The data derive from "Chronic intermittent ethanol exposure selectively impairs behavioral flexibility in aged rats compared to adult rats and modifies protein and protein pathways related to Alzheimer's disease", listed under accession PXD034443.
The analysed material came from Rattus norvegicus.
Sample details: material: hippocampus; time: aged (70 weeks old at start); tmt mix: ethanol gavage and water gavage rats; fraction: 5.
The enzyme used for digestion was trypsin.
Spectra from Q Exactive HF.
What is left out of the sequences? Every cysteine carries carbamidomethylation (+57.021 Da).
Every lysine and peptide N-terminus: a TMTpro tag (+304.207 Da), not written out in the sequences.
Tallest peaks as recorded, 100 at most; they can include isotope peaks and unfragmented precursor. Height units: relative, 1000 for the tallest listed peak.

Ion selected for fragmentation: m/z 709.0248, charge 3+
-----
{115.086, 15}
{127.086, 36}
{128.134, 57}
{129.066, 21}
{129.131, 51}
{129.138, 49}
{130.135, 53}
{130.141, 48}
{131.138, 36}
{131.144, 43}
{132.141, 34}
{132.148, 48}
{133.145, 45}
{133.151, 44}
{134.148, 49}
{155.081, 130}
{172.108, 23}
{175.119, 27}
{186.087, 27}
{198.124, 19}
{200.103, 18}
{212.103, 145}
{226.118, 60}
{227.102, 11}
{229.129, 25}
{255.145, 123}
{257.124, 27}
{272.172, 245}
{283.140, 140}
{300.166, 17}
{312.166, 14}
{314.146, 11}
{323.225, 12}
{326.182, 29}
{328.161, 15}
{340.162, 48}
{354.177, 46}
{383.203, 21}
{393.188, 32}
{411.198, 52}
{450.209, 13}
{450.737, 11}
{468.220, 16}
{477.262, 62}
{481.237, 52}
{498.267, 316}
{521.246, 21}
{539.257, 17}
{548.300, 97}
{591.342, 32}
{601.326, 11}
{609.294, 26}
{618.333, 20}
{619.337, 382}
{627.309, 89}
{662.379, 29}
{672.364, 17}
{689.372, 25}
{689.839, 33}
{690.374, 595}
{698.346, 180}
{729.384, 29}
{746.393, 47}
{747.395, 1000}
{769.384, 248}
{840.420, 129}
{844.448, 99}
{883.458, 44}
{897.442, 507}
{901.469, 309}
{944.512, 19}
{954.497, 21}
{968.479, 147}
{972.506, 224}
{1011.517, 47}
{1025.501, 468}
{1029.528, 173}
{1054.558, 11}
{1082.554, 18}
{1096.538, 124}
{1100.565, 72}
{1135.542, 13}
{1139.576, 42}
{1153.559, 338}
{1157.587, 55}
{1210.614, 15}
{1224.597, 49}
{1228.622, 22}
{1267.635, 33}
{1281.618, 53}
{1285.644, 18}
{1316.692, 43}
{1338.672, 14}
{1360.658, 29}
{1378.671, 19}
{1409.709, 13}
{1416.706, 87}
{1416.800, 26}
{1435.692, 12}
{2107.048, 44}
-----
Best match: GDAAAGPGAGAGAGAAAEPEPR
Certainty: 99%
Lower-ranked matches: none
Modified residues: only the fixed ones
Formula: C82[13C]7H142N26[15N]2O32
Theoretical neutral mass: 2124.0520 Da
Mass error: +0.2 ppm
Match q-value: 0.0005
Source protein: Nucleoredoxin (Nxn, A0A8I6A4C2)
Residues: 62-83
Order not fixed by the main ion series: G1-D2, P19-E20
What each peak is: 127.086 int. GP-CO; 128.134 reporter; 129.066 int. AG; 129.131 reporter; 129.138 reporter; 130.135 reporter; 130.141 reporter; 131.138 reporter; 131.144 reporter; 132.141 reporter; 132.148 reporter; 133.145 reporter; 133.151 reporter; 134.148 reporter; 155.081 int. GP; 175.119 y(1); 186.087 int. GAG; 200.103 int. AAG; 212.103 int. GPG; 226.118 int. AGP; 227.102 int. EP; 255.145 y(2)-NH3; 257.124 int. GAGA; 272.172 y(2); 283.140 int. AGPG; 354.177 int. PGAGA; 383.203 y(3)-H2O; 411.198 int. PGAGAG; 477.262 b(2); 481.237 y(4)-NH3; 498.267 y(4); 548.300 b(3); 591.342 a(4); 601.326 b(4)-H2O; 609.294 y(5)-H2O; 619.337 b(4); 627.309 y(5); 662.379 a(5); 672.364 b(5)-H2O; 689.839 y(16)++; 690.374 b(5); 698.346 y(6); 729.384 b(6)-H2O; 747.395 b(6); 769.384 y(7); 840.420 y(8); 844.448 b(7); 883.458 b(8)-H2O; 897.442 y(9); 901.469 b(8); 944.512 a(9); 954.497 b(9)-H2O; 968.479 y(10); 972.506 b(9); 1011.517 b(10)-H2O; 1025.501 y(11); 1029.528 b(10); 1082.554 b(11)-H2O; 1096.538 y(12); 1100.565 b(11); 1135.542 y(13)-H2O; 1139.576 b(12)-H2O; 1153.559 y(13); 1157.587 b(12); 1210.614 b(13)-H2O; 1224.597 y(14); 1228.622 b(13); 1267.635 b(14)-H2O; 1281.618 y(15); 1285.644 b(14); 1338.672 b(15)-H2O; 1360.658 y(16)-H2O; 1378.671 y(16); 1409.709 b(16)-H2O; 1435.692 y(17)